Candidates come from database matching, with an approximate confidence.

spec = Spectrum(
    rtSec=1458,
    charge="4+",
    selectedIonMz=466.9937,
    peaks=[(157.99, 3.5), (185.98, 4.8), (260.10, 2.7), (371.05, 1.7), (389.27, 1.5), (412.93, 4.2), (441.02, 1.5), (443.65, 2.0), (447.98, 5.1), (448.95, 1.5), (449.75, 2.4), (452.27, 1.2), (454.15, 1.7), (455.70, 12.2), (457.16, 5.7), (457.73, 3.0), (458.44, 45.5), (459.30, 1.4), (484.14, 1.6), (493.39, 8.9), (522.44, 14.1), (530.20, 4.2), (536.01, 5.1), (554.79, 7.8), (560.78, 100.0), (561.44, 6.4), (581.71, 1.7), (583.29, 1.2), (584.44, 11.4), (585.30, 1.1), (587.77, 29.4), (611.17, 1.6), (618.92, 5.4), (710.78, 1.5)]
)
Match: NADSLQASLRPHADELK
Assignment confidence: 99%
Modifications: none
Calculated mass: 1863.9439 Da
Precursor error: +1.0 ppm
Taxon: Homo sapiens
Specificity: one end was not made by the enzyme
Identified fragments: y15^3 560.78, y14^3 522.44, y12^3 455.70, y16^3 584.44, y13^3 or b14^3 493.39, y11^2 618.92, b2 185.98, a2 157.99, y2 260.10

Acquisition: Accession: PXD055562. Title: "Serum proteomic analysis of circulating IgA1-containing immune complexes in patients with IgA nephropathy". Source organism: Homo sapiens. Digestion: trypsin. The mass spectrometer was LTQ Orbitrap Velos. Low-resolution MS/MS; allow 0.5 m/z on fragment masses.